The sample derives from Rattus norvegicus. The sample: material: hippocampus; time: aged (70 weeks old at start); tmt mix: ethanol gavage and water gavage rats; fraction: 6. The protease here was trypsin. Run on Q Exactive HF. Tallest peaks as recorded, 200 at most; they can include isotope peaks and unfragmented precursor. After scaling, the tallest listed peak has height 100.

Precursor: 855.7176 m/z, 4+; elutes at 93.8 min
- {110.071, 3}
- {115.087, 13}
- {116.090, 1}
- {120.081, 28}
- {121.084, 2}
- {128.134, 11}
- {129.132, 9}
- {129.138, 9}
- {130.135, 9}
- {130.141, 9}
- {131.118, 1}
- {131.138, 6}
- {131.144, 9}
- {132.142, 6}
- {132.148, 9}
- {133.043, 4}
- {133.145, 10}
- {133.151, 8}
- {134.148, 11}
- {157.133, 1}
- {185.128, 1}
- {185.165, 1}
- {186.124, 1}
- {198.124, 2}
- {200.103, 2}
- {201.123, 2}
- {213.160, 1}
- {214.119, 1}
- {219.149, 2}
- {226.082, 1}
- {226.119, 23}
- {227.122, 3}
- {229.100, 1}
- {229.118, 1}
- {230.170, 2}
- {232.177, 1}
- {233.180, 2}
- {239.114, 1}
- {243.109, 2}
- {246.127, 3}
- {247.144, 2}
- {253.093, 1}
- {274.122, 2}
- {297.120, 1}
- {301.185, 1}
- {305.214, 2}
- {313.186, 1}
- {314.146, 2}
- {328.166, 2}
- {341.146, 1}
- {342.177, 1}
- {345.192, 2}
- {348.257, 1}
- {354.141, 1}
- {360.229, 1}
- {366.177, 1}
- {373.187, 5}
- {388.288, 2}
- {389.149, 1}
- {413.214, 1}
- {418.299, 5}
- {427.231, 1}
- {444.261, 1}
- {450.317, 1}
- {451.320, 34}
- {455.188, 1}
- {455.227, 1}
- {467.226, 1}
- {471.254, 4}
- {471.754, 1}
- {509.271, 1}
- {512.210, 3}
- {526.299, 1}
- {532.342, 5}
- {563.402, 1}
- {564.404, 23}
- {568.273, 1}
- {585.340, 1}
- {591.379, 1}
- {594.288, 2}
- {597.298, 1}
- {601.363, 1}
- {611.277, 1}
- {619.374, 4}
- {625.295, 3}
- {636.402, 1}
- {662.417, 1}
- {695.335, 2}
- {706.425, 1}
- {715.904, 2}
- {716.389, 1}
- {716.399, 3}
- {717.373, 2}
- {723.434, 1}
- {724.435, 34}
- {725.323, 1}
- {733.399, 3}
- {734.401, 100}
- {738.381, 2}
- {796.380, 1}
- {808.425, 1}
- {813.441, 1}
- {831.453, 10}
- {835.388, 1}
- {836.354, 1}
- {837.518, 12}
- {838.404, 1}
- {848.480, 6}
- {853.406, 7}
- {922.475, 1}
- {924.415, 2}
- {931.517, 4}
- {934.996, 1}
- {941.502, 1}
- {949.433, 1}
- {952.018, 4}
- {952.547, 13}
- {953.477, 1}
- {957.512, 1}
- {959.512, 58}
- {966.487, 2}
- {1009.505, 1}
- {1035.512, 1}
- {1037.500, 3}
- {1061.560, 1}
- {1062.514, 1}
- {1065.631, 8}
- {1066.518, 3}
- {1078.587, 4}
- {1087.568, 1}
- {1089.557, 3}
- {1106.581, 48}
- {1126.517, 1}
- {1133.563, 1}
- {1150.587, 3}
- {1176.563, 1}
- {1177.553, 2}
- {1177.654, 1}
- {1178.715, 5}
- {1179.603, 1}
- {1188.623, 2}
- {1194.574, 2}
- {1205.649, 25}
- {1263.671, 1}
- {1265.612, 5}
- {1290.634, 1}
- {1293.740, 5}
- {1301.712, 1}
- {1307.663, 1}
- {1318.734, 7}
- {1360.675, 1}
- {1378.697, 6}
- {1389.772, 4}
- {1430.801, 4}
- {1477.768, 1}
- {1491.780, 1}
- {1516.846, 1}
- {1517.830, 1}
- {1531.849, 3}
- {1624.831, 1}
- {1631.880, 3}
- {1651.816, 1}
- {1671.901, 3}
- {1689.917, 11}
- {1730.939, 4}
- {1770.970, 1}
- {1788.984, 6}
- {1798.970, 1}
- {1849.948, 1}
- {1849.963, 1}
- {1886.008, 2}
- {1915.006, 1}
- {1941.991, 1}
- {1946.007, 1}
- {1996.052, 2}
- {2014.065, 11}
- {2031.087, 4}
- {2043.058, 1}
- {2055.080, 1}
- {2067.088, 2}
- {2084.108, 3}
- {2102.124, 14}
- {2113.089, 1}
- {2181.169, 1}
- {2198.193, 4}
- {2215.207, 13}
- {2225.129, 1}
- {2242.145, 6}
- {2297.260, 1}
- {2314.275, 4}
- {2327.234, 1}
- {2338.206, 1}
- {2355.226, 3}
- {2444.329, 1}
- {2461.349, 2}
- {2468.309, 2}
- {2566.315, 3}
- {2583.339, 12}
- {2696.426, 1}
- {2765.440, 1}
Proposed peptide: (tmtpro)-LNSDPQFVLAQNVGTTHDLLDIC(cam)LK(tmtpro)
Confidence: almost certain, 99%
Also possible: none found
Modified residues: a TMTpro tag on the N-terminus, carbamidomethylation on C23 and a TMTpro tag on K25; Monoisotopic mass: 3418.8416 Da; Precursor mass error: -0.1 ppm; Cleavages seen: 23 of 24; Species: Rattus norvegicus; Residues whose order the peaks leave open: G14-T15
Fragment matches:
- y1, 451.320
- y2, 564.404
- y3, 724.435
- y4, 837.518
- y5, 952.547
- y6, 1065.631
- y7, 1178.715
- y8, 1293.740
- y9, 1430.801
- y9^2, 715.904
- y10, 1531.849
- y12, 1689.917
- y13, 1788.984
- y14^2, 952.018
- y15, 2031.087
- y16, 2102.124
- y17, 2215.207
- y18, 2314.275
- y19, 2461.349
- b1, 418.299
- b2, 532.342
- b3, 619.374
- b4, 734.401
- b5, 831.453
- b6, 959.512
- b7, 1106.581
- b8, 1205.649
- b9, 1318.734
- b10, 1389.772
- b11, 1517.830
- b12, 1631.880
- b13, 1730.939
- b18, 2242.145
- b19, 2355.226
- b20, 2468.309
- b21, 2583.339
- b22, 2696.426
- y3-H2O, 706.425
- y12-H2O, 1671.901
- y14-NH3, 1886.008
- y15-NH3, 2014.065
- y16-H2O, 2084.108
- y17-NH3, 2198.193
- y18-NH3, 2297.260
- y19-NH3, 2444.329
- b3-H2O, 601.363
- b4-H2O, 716.389
- b4-NH3, 717.373
- b5-H2O, 813.441
- b6-H2O, 941.502
- b7-NH3, 1089.557
- b8-NH3, 1188.623
- b9-NH3, 1301.712
- b18-NH3, 2225.129
- b19-NH3, 2338.206
- b21-NH3, 2566.315
- a3, 591.379
- a6, 931.517
- a7, 1078.587
- a8, 1177.654
- a19, 2327.234
- internal LA-CO, 157.133
- internal LA, 185.128
- internal VL-CO, 185.165
- internal NV-CO, 186.124
- internal PQ-CO, 198.124
- internal AQ, 200.103
- internal DL-CO, 201.123
- internal VL, 213.160
- internal NV, 214.119
- internal FV-CO, 219.149
- internal PQ, 226.119
- internal DL, 229.118
- internal TH, 239.114
- internal QN, 243.109
- internal IC(cam)-CO, 246.127
- internal FV, 247.144
- internal HD, 253.093
- internal IC(cam), 274.122
- internal LAQ, 313.186
- internal AQN, 314.146
- internal DPQ, 341.146
- internal QNV, 342.177
- internal THD, 354.141
- internal FVL, 360.229
- internal HDL, 366.177
- internal PQF, 373.187
- internal DIC(cam), 389.149
- internal AQNV, 413.214
- internal LAQN, 427.231
- internal TTHD, 455.188
- internal THDL, 467.226
- internal PQFVL, 585.340
- immonium H, 110.071
- immonium F, 120.081
- immonium C(cam), 133.043
- cleaved tag, 305.214
- reporter ion, 128.134
- reporter ion, 129.132
- reporter ion, 129.138
- reporter ion, 130.135
- reporter ion, 130.141
- reporter ion, 131.138
- reporter ion, 131.144
- reporter ion, 132.142
- reporter ion, 132.148
- reporter ion, 133.145
- reporter ion, 133.151
- reporter ion, 134.148
- immonium F iso1, 121.084
- internal PQ iso1, 227.122